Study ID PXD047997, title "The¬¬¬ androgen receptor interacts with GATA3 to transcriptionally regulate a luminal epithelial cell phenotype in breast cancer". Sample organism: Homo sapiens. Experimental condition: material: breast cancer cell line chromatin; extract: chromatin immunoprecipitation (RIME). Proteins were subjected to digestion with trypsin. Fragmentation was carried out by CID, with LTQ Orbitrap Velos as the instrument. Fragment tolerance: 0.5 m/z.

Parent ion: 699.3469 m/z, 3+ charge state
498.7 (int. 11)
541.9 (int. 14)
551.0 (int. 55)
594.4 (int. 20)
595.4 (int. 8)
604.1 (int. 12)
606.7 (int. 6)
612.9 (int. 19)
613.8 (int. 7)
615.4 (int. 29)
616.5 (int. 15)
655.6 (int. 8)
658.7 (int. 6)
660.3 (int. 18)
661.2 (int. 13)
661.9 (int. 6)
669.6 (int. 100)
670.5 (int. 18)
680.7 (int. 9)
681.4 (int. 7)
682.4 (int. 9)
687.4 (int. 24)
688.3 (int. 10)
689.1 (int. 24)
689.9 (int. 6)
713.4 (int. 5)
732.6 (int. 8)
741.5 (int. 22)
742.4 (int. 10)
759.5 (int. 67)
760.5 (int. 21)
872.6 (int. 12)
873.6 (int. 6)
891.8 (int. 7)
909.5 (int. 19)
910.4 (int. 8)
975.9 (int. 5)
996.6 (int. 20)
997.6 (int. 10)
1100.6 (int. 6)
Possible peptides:
* SPTMHQVQSPMLGSPSGNLK, probability 0.90
PTMs: none | Chemical formula: C88H146N26O29S2 | Calculated mass: 2095.0190 Da | Mass error: -0.1 ppm | Explained intensity: 69% | Cleavages seen: 7 of 19 | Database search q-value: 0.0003 | From protein: B-cell CLL/lymphoma 9 protein (BCL9, O00512) | Position in protein: 865-884 | Organism: Homo sapiens | Measured neutral mass: 2095.019 Da | Residues the ladder does not order: S1-Q6, P10-M11, G13-S14, P15-K20
Fragment assignments: b9^2 (498.7); y11-H2O^2 (541.9); y11^2 (551.0); y12^2 (594.4); b11^2 (612.9); y6 (615.4); y6 13C (616.5); y13^2 (658.7); b12^2 (669.6); b6 (682.4); b13-H2O^2 (689.1); b14-H2O^2 (732.6); b14^2 or y8-H2O (741.5); y8 (759.5); y8 13C (760.5); y9 (872.6); y9 13C (873.6); b8 (909.5); b8 13C (910.4); y11 (1100.6)